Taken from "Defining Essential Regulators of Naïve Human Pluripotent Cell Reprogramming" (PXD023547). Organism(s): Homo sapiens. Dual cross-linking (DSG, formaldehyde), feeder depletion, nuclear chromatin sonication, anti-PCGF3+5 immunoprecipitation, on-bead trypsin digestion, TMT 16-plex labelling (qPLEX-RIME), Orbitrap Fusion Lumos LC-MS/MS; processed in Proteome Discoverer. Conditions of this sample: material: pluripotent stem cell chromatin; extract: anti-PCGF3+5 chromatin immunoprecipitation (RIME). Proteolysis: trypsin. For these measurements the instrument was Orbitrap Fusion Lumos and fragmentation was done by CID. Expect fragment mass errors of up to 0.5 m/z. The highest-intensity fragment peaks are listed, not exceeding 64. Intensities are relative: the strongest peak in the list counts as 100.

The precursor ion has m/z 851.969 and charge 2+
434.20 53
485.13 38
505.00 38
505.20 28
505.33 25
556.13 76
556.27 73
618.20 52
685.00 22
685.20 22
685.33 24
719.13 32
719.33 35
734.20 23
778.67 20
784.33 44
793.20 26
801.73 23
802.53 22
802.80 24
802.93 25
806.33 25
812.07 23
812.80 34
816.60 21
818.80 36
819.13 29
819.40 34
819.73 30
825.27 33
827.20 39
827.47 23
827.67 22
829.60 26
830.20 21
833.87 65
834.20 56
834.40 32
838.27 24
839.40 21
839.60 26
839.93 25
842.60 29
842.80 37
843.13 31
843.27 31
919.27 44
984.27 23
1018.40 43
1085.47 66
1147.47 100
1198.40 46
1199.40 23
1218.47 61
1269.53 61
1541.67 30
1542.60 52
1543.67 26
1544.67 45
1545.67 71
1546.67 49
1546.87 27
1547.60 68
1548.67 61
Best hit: [TMTpro]-EAITEAVEAPAAAR, 99%
PTMs: a TMTpro tag on the N-terminus
Calculated monoisotopic mass: 1701.9222 Da
Share of listed intensity explained: 38%
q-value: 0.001
Taxon: Homo sapiens
Identified fragments:
mz,ion
1147.47,b_8
556.13,y_6
1085.47,y_11
1218.47,b_9
1269.53,y_13
434.20,b_1
618.20,b_3
1198.40,y_12
784.33,y_8
919.27,b_6
1018.40,b_7
505.00,b_2
485.13,y_5
842.80,precursor-H2O++
719.33,b_4
838.27,y_9-NH3
685.33,y_7
984.27,y_10
1199.40,y_12 isotope
830.20,b_5-H2O